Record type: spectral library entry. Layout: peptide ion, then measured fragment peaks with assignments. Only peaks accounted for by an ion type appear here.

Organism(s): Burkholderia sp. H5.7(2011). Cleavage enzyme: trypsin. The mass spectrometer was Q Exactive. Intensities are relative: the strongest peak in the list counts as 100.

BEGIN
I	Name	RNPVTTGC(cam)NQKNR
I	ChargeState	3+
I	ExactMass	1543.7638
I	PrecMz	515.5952
M/Z	relative abundance	annotation
133.043	29.70	immonium C(cam)
175.121	33.09	y1
234.139	18.08	b4^2+
271.151	100.00	b2
275.659	18.55	b5-H2O^2+
284.663	18.68	b5^2+
289.161	34.76	y2
326.179	10.45	b6-H2O^2+
330.183	17.76	y5^2+
410.198	15.15	y6^2+
417.257	49.17	y3
438.710	22.75	y7^2+
439.277	19.22	a4
467.273	66.97	b4
489.235	21.22	y8^2+
509.591	18.01	p-H2O^3+
509.922	70.61	p-NH3^3+
528.288	16.55	y4-NH3
545.316	37.97	y4
550.308	33.70	b5-H2O
568.321	54.68	b5
642.333	40.20	y5-NH3
659.358	56.48	y5
669.366	24.50	b6
726.389	57.71	b7
819.389	25.34	y6
859.379	20.68	y7-NH3
876.413	50.97	y7
886.416	21.15	b8
977.458	26.73	y8
1061.469	10.46	y9-NH3
1078.497	29.11	y9
END
P(correct): 99%

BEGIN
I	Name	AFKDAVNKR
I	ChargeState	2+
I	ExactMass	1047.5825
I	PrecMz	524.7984
M/Z	relative abundance	annotation
84.081	28.76	immonium K-NH3
120.081	30.13	immonium F
175.119	21.02	y1
191.118	48.46	a2
219.113	8.79	b2
244.128	5.48	internal KD
276.170	9.78	internal FK
303.215	3.05	y2
391.196	1.16	internal FKD
400.231	2.68	y3-NH3
407.232	13.38	y7-NH3^2+
415.745	52.69	y7^2+
417.257	10.61	y3
444.224	1.45	b4-H2O
462.234	10.69	b4
480.765	1.32	y8-NH3^2+
489.279	20.50	y8^2+
515.789	1.20	p-H2O^2+
533.270	2.74	b5
570.330	1.65	y5-NH3
587.361	48.26	y5
684.377	1.60	y6-H2O
685.362	5.71	y6-NH3
702.388	100.00	y6
813.455	1.63	y7-NH3
830.484	43.67	y7
977.550	1.28	y8
END
P(correct): 99%